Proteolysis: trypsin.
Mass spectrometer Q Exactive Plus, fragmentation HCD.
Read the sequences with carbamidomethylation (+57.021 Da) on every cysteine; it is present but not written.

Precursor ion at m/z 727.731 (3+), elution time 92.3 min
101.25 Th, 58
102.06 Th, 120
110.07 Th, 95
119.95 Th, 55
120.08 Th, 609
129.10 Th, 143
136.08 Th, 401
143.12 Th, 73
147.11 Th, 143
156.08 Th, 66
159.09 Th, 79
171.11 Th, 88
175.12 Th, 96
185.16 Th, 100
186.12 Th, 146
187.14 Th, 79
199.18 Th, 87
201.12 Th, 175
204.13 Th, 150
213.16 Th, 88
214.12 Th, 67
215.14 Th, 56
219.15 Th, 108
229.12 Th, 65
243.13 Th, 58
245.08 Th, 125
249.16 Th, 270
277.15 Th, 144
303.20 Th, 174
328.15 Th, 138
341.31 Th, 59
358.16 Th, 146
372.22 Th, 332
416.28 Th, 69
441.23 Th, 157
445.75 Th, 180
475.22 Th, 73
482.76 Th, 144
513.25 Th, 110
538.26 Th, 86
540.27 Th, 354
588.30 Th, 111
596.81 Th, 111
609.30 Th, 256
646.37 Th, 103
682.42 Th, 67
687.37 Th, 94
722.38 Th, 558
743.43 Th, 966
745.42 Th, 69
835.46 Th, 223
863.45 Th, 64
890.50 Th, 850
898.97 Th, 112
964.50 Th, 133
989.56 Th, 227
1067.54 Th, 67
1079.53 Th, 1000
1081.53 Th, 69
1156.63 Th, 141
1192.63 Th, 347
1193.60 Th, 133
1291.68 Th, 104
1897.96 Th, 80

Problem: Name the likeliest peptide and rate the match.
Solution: TAVHEAILEDLVFPTEIVGK
P(correct): 99%

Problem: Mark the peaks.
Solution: b10 1079.53, y7 743.43, y8 890.50, F immonium 120.08, b7 722.38, b10^2 540.27, b11 1192.63, y7^2 372.22, b6 609.30, y9 989.56, b8 835.46, y8^2 445.75, int DL-CO 201.12, y3 303.20, int PTEI 441.23, y2 204.13, int LED 358.16, y2-H2O 186.12, b9^2 482.76, y1 147.11, y1-H2O 129.10, int PTE 328.15, b9 964.50, int ED 245.08, E immonium 102.06, b11^2 596.81, b12 1291.68, y6 646.37, int LV-CO 185.16, H immonium 110.07, int LV 213.16, int AV 171.11, b5 538.26, int FPTE 475.22, int AV-CO 143.12, y4 416.28, int DL 229.12, int LE 243.13, int LE-CO 215.14

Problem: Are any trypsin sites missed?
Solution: None present.